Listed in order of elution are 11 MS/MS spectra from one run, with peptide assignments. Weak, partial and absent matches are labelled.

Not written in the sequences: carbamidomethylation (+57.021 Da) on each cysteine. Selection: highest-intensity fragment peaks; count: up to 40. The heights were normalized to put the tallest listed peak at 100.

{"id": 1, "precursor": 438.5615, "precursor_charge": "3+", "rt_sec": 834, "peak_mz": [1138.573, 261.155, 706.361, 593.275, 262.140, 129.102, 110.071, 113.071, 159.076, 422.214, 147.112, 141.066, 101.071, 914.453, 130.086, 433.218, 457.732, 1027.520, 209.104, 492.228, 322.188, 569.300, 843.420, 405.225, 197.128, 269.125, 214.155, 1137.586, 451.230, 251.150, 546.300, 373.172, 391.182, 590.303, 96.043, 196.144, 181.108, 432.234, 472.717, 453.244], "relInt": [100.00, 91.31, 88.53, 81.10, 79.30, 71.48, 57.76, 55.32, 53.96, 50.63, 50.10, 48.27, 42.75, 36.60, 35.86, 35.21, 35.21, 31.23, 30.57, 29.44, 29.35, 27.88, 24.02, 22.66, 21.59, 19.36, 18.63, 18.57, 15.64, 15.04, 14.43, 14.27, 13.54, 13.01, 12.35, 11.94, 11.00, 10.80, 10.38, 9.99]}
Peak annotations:
| m/z | ion |
|---|---|
| 147.11 | y1 |
| 262.14 | y2 |
| 391.18 | y3 |
| 492.23 | y4 |
| 593.28 | y5 |
| 706.36 | y6 |
| 843.42 | y7 |
| 422.21 | y7++ |
| 914.45 | y8 |
| 457.73 | y8++ |
| 159.08 | b2 |
| 129.10 | y1-H2O |
| 130.09 | y1-NH3 |
| 373.17 | y3-H2O |
| 1137.59 | y10-H2O |
| 1138.57 | y10-NH3 |
| 569.30 | y10-H2O++ |
| 141.07 | b2-H2O |
| 269.13 | b3-H2O |
| 453.24 | b5-H2O |
| 590.30 | b6-H2O |
| 181.11 | int(AH-CO) |
| 209.10 | int(AH) |
| 251.15 | int(HL) |
| 322.19 | int(LAH) |
| 101.07 | immonium Q |
| 110.07 | immonium H |
Plausible peptides:
- GTQLAHLTTEDK (very strong, 99%)

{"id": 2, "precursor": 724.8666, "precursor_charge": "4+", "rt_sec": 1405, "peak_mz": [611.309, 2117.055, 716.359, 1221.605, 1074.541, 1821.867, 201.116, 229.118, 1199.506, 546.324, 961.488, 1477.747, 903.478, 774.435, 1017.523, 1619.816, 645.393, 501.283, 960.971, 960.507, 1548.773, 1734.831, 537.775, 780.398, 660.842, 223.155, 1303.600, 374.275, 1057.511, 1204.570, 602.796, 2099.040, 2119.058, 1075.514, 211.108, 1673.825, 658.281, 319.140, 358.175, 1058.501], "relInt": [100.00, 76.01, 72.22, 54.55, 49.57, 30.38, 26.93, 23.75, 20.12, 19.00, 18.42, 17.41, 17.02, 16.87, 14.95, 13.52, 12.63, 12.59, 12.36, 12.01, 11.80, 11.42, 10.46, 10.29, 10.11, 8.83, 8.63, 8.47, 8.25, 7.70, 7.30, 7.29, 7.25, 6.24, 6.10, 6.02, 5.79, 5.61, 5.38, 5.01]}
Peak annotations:
| m/z | ion |
|---|---|
| 960.51 | y8 |
| 780.40 | b7 |
| 501.28 | y4-H2O |
| 2099.04 | y20-NH3 |
| 211.11 | b2-NH3 |
Plausible peptides:
- VQQQQPAPVVSDAASATEQPSKEESRK selected as M+1 (weak, 45%)
- VQQQQPAPVVSDAASATEQ(+0.98)PSKEESRK (very weak, 15%)

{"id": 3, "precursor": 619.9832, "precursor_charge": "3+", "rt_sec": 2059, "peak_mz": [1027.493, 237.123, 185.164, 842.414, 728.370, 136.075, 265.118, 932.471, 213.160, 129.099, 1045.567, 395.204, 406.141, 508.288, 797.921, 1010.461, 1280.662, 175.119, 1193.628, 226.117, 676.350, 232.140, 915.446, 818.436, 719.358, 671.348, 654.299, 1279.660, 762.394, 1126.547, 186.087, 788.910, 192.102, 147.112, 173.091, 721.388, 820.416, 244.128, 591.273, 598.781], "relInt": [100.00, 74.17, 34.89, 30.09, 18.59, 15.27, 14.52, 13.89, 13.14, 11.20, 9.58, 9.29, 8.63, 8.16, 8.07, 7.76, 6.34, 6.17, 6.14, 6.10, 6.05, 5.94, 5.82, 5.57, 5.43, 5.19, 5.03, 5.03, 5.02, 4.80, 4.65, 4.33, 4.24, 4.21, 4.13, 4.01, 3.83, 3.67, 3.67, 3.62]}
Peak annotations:
| m/z | ion |
|---|---|
| 147.11 | y1 |
| 818.44 | y7 |
| 932.47 | y8 |
| 1045.57 | y9 |
| 1279.66 | y11 |
| 265.12 | b2 |
| 915.45 | y8-NH3 |
| 788.91 | y15-NH3++ |
| 237.12 | a2 |
| 226.12 | int(ATA-H2O) |
| 244.13 | int(ATA) |
| 136.08 | immonium Y |
| 1280.66 | y11 M+1 |
Plausible peptides:
- TYATAASFLNTQKENAK (strong, 90%)

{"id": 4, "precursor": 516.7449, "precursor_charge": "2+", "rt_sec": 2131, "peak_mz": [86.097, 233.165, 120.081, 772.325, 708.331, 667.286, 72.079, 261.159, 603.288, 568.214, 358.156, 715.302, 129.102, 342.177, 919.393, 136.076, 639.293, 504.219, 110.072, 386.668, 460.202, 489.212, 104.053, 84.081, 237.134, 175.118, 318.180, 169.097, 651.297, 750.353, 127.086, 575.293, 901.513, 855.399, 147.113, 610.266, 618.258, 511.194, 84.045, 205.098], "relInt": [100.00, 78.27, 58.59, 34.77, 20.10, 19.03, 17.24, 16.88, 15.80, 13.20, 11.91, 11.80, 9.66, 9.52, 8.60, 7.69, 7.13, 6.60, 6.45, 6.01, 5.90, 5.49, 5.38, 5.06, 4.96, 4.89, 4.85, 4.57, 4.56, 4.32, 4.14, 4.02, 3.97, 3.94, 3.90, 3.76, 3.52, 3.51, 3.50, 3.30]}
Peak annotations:
| m/z | ion |
|---|---|
| 342.18 | y3 |
| 489.21 | y4 |
| 618.26 | y5 |
| 715.30 | y6 |
| 358.16 | y6++ |
| 772.33 | y7 |
| 386.67 | y7++ |
| 919.39 | y8 |
| 460.20 | y8++ |
| 261.16 | b2 |
| 318.18 | b3 |
| 708.33 | y7-CH4SO |
| 855.40 | y8-CH4SO |
| 233.17 | a2 |
| 205.10 | int(FG) |
| 237.13 | int(HV) |
| 511.19 | int(PEM(+15.99)H) |
| 610.27 | int(PEM(+15.99)HV) |
| 72.08 | immonium V |
| 84.05 | immonium E-H2O |
| 86.10 | immonium L/I |
| 104.05 | immonium M |
| 110.07 | immonium H |
| 120.08 | immonium F |
Plausible peptides:
- IFGPEM(+15.99)HVS (very strong, 99%)

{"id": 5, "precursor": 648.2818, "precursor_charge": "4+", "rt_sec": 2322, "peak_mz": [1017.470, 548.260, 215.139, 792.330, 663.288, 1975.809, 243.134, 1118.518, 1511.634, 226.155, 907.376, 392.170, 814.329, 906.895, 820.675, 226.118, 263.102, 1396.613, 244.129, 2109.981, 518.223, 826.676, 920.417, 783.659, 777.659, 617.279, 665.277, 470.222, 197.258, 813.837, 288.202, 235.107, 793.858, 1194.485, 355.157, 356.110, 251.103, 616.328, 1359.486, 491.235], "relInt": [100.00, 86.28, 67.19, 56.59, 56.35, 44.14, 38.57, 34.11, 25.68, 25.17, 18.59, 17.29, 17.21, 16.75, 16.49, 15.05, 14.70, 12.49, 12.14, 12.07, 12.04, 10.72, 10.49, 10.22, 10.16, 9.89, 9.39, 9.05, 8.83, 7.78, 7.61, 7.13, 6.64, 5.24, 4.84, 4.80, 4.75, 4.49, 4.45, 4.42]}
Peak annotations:
| m/z | ion |
|---|---|
| 392.17 | y3 |
| 491.24 | y4 |
| 548.26 | y5 |
| 663.29 | y6 |
| 792.33 | y7 |
| 920.42 | y8 |
| 1017.47 | y9 |
| 1118.52 | y10 |
| 617.28 | y11++ |
| 1396.61 | y12 |
| 1511.63 | y13 |
| 813.84 | y14++ |
| 1975.81 | y16 |
| 243.13 | b2 |
| 1194.49 | b9 |
| 215.14 | a2 |
| 226.16 | int(PK) |
| 244.13 | int(DK) |
| 470.22 | int(PKEN(+0.98)) |
Plausible peptides:
- IEEDKYWDDYDTPKEN(+0.98)GVGCR (very strong, 99%)

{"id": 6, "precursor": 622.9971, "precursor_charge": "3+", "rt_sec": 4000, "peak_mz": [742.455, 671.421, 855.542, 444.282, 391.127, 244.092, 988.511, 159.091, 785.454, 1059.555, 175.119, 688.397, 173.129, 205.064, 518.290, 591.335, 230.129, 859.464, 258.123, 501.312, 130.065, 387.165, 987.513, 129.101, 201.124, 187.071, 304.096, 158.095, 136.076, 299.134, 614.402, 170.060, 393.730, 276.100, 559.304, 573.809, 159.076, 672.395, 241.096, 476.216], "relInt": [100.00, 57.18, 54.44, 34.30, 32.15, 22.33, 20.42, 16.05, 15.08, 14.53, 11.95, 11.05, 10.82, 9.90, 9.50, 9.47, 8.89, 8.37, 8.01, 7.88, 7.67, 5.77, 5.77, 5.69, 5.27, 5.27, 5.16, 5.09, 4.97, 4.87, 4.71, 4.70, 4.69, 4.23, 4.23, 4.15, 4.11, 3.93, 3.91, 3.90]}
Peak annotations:
| m/z | ion |
|---|---|
| 175.12 | y1 |
| 518.29 | y4 |
| 688.40 | y6 |
| 785.45 | y7 |
| 201.12 | b2 |
| 158.10 | y1-NH3 |
| 173.13 | a2 |
| 159.09 | immonium W |
Plausible peptides:
- SLLEHWVSEPGIELTR selected as M+1 (moderate, 75%)

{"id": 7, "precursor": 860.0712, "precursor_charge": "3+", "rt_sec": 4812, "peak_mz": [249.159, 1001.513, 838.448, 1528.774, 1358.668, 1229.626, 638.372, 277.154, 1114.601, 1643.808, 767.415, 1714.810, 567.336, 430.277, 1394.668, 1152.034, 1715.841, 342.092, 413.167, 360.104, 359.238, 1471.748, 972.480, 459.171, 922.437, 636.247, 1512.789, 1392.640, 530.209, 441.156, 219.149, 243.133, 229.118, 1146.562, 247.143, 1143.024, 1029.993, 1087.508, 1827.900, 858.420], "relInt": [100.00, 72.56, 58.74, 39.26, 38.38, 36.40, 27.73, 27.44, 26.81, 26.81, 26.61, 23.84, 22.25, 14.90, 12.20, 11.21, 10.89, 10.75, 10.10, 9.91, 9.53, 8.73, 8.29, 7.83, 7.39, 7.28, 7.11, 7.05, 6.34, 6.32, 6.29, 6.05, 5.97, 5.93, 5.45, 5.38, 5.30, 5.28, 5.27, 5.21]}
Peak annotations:
| m/z | ion |
|---|---|
| 359.24 | y3 |
| 430.28 | y4 |
| 567.34 | y5 |
| 638.37 | y6 |
| 767.42 | y7 |
| 838.45 | y8 |
| 1001.51 | y9 |
| 1114.60 | y10 |
| 1229.63 | y11 |
| 1358.67 | y12 |
| 1471.75 | y13 |
| 1528.77 | y14 |
| 1643.81 | y15 |
| 922.44 | y17++ |
| 277.15 | b2 |
| 636.25 | b5 |
| 1143.02 | y21-NH3++ |
| 249.16 | a2 |
| 229.12 | int(VE) |
| 243.13 | int(IE) |
| 342.09 | int(EN(+0.98)D-H2O) |
| 360.10 | int(EN(+0.98)D) |
| 459.17 | int(EN(+0.98)DV) |
Plausible peptides:
- YIEN(+0.98)DVEADGLEDLYAEAHAAIR (strong, 85%)

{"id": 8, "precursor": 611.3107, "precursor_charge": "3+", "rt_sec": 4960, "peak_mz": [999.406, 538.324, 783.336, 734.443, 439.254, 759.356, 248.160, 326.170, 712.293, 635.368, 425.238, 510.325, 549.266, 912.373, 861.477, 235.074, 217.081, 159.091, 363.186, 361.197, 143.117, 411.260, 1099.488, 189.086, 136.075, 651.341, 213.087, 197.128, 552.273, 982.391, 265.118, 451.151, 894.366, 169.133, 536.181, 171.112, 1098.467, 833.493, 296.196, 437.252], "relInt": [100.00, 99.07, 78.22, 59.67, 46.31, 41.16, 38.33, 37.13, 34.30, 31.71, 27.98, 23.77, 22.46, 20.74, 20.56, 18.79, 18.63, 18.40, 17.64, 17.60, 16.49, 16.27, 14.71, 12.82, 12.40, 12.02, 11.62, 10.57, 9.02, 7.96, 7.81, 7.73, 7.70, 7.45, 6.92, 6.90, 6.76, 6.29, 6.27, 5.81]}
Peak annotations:
| m/z | ion |
|---|---|
| 248.16 | y2 |
| 363.19 | y3 |
| 549.27 | y4 |
| 712.29 | y5 |
| 783.34 | y6 |
| 912.37 | y7 |
| 999.41 | y8 |
| 1098.47 | y9 |
| 197.13 | b2 |
| 425.24 | b4 |
| 538.32 | b5 |
| 635.37 | b6 |
| 734.44 | b7 |
| 894.37 | y7-H2O |
| 169.13 | a2 |
| 510.33 | a5 |
| 189.09 | int(SE-CO) |
| 213.09 | int(PD) |
| 217.08 | int(SE) |
| 235.07 | int(AM(+31.99)) |
| 296.20 | int(PVV) |
| 326.17 | int(PDL) |
| 439.25 | int(PDLI) |
| 451.15 | int(SEAM(+31.99)) |
| 536.18 | int(AM(+31.99)WD) |
| 159.09 | immonium W |
Plausible peptides:
- VPDLIPVVSEAM(+31.99)WDTK (strong, 90%)

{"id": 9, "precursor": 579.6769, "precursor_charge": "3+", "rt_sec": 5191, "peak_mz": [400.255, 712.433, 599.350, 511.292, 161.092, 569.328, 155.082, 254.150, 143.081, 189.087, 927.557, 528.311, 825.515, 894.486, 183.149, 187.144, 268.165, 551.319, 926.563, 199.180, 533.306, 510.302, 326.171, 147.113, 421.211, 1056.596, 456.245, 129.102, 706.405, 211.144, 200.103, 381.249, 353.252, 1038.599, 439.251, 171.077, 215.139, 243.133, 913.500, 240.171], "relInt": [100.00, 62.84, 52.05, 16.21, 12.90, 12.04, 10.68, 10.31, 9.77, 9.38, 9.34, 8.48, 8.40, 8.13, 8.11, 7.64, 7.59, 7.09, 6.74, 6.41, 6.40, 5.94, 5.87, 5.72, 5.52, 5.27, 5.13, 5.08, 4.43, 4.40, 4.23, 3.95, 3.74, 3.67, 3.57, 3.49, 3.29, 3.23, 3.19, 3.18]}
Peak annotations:
| m/z | ion |
|---|---|
| 147.11 | y1 |
| 400.26 | y4 |
| 528.31 | y5 |
| 599.35 | y6 |
| 712.43 | y7 |
| 825.52 | y8 |
| 926.56 | y9 |
| 189.09 | b2 |
| 456.25 | b5 |
| 569.33 | b6 |
| 129.10 | y1-H2O |
| 511.29 | y5-NH3 |
| 171.08 | b2-H2O |
| 551.32 | b6-H2O |
| 894.49 | b9-H2O |
| 161.09 | a2 |
| 155.08 | int(GP) |
| 183.15 | int(PI-CO) |
| 187.14 | int(TI-CO) |
| 200.10 | int(AQ) |
| 211.14 | int(PI) |
| 215.14 | int(TI) |
| 243.13 | int(LE) |
| 254.15 | int(PGV) |
| 268.17 | int(GPI) |
| 381.25 | int(GPII) |
Plausible peptides:
- STGPIILETILAQPGVK (very strong, 99%)

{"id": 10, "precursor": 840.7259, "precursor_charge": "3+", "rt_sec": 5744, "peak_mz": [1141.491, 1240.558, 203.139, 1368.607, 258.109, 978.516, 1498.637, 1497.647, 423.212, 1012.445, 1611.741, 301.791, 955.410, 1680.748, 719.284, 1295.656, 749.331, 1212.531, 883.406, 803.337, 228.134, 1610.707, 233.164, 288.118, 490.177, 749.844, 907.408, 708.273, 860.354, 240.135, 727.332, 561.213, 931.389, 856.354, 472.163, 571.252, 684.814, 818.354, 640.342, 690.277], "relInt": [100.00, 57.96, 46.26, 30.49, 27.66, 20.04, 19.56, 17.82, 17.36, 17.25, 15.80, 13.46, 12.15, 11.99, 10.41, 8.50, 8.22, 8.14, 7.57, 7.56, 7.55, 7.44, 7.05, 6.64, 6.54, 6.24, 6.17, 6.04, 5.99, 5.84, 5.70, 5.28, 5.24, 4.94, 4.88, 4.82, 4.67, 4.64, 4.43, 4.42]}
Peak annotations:
| m/z | ion |
|---|---|
| 203.14 | y2 |
| 423.21 | b3 |
| 883.41 | b7 |
| 1012.45 | b8 |
| 1141.49 | b9 |
| 571.25 | b9++ |
| 1240.56 | b10 |
| 1368.61 | b11 |
| 684.81 | b11++ |
| 1497.65 | b12 |
| 749.33 | b12++ |
| 1680.75 | b14-NH3 |
| 228.13 | int(VQ) |
| 258.11 | int(QE) |
| 288.12 | int(DTA) |
| 719.28 | int(PFTDEE) |
Plausible peptides:
- WVHPFTDEEVQELSDTADAFIA (strong, 90%)

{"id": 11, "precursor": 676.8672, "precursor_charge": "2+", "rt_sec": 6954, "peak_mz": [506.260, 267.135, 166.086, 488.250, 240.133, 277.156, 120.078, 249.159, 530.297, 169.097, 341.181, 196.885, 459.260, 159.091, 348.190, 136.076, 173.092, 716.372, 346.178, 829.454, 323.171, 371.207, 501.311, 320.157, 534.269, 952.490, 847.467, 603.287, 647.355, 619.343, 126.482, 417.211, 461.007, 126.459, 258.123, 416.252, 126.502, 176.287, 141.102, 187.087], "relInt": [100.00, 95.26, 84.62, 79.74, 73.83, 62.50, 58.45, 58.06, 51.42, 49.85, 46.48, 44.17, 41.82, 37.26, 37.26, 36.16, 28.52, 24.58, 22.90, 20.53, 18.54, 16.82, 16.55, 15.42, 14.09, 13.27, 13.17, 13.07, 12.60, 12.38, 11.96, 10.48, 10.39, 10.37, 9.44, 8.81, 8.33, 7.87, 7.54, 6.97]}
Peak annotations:
| m/z | ion |
|---|---|
| 166.09 | y1 |
| 267.14 | y2 |
| 506.26 | y5 |
| 619.34 | y6 |
| 277.16 | b2 |
| 348.19 | b3 |
| 534.27 | b4 |
| 647.36 | b5 |
| 847.47 | b7 |
| 320.16 | y3-H2O |
| 488.25 | y5-H2O |
| 716.37 | b6-H2O |
| 829.45 | b7-H2O |
| 249.16 | a2 |
| 141.10 | int(PA-CO) |
| 169.10 | int(PA) |
| 173.09 | int(AT) |
| 240.13 | int(PAA) |
| 258.12 | int(AW) |
| 341.18 | int(PAAT) |
| 371.21 | int(LAW) |
| 120.08 | immonium F |
| 136.08 | immonium Y |
| 159.09 | immonium W |
Plausible peptides:
- YLAWLSIPAATF (very strong, 99%)

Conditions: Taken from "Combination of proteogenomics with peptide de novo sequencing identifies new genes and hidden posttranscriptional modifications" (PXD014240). The biological source of the sample is Sordaria macrospora. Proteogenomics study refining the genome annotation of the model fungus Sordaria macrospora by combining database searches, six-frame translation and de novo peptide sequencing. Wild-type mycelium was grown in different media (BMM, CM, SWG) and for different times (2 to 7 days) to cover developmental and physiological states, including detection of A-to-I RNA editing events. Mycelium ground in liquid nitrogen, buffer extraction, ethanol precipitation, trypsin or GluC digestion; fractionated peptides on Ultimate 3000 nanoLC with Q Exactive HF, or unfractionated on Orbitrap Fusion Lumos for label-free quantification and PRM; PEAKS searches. The sample: strain: R19027 (wild type); genotype: wild type; genome: PRJNA391581; material: mycelium; time: 7 days; medium: BMM liquid medium; method: trypsin digestion, pH 8. Digestion: trypsin.